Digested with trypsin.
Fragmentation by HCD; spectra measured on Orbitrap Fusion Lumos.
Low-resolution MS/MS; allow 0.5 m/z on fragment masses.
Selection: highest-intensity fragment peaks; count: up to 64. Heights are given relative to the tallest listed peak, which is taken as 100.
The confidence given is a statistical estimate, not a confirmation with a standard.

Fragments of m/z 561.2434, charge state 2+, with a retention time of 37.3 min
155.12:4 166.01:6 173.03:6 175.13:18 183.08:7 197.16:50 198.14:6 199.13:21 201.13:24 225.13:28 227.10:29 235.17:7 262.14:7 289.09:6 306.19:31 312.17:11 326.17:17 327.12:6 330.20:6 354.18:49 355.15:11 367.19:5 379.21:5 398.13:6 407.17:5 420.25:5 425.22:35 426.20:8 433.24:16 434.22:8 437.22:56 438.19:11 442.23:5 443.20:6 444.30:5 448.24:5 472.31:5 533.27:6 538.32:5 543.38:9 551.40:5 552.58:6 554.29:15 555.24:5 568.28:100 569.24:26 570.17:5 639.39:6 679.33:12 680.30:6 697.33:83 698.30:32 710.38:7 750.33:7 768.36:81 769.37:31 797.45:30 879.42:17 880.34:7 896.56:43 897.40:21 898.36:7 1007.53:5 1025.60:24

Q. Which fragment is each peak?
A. 568.28 y4; 697.33 y5; 768.36 y6; 437.22 y3; 197.16 a2; 354.18 b3; 425.22 b4; 698.30 y5 isotope; 769.37 y6 isotope; 306.19 y2; 225.13 b2; 569.24 y4 isotope; 897.40 y7; 175.13 y1; 879.42 y7-H2O; 326.17 a3; 554.29 b5; 679.33 y5-H2O; 438.19 y3 isotope; 355.15 b3 isotope; 426.20 b4 isotope; 750.33 y6-H2O; 898.36 y7 isotope; 289.09 y2-NH3; 420.25 y3-NH3; 555.24 b5 isotope; 407.17 b4-H2O

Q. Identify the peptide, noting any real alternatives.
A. [Gln->pyro-Glu]-QIEAEMMMR
Estimated confidence: secure
Next best: -

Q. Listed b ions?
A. b2, b3, b4 and b5.

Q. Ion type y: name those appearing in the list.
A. y1, y2, y3, y4, y5, y6 and y7.